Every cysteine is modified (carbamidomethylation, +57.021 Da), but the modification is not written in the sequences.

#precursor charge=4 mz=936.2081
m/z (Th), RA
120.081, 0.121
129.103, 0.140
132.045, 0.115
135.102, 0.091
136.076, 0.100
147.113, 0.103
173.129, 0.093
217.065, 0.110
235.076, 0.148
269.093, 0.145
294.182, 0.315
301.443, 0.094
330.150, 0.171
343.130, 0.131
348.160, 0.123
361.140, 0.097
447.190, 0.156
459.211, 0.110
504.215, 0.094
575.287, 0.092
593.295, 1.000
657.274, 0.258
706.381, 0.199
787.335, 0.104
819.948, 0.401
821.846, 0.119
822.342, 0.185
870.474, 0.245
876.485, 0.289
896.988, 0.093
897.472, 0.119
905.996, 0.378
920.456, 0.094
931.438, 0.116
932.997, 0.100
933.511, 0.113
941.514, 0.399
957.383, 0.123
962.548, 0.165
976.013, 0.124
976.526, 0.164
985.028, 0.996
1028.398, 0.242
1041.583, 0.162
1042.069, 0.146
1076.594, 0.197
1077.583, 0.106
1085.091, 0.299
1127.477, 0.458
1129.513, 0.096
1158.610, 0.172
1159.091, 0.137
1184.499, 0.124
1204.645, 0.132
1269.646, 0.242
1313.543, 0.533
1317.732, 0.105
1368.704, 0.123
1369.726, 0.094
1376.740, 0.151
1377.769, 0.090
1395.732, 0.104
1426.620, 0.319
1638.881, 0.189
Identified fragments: 147.113 is y1; 294.182 is y2; 593.295 is y5; 706.381 is y6; 876.485 is y8; 1076.594 is y10; 1204.645 is y11; 1317.732 is y12; 1638.881 is y15; 819.948 is y15++; 870.474 is y16++; 905.996 is y17++; 941.514 is y18++; 985.028 is y19++; 1041.583 is y20++; 1085.091 is y21++; 1158.610 is y22++; 957.383 is b9; 1028.398 is b10; 1127.477 is b11; 1184.499 is b12; 1313.543 is b13; 657.274 is b13++; 1426.620 is b14; 787.335 is b15++; 129.103 is y1-H2O; 575.287 is y5-H2O; 896.988 is y17-H2O++; 897.472 is y17-NH3++; 932.997 is y18-NH3++; 976.013 is y19-H2O++; 976.526 is y19-NH3++; 821.846 is b16-H2O++; 822.342 is b16-NH3++; 217.065 is int. M(+15.99)S-H2O; 235.076 is int. M(+15.99)S; 330.150 is int. IM(+15.99)S-H2O; 348.160 is int. IM(+15.99)S; 447.190 is int. GEIM(+15.99); 120.081 is imm F
Rank 1: DGANEGFHEAVGEIM(+15.99)SLSAATPSHLQSLGLLPSDFK, 99%
Modifications: oxidation on M15
Chemical formula: C163H253N43O56S
Calculated monoisotopic mass: 3740.7992 Da
Precursor mass error: +1.1 ppm
Backbone bonds with an ion: 21 of 35
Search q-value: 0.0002
Source protein: Angiotensin-converting enzyme (ace2, E7F9E5)
Residues: 393-428
Taxon: Danio rerio
Residues the ladder does not order: D1-E9, P22-H24, S27-L28, G29-L30, P32-D34

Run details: Sample species: Danio rerio. The sample: material: gastrointestinal tract. Protein cleavage by trypsin. Spectra from Q Exactive HF, fragmentation method HCD.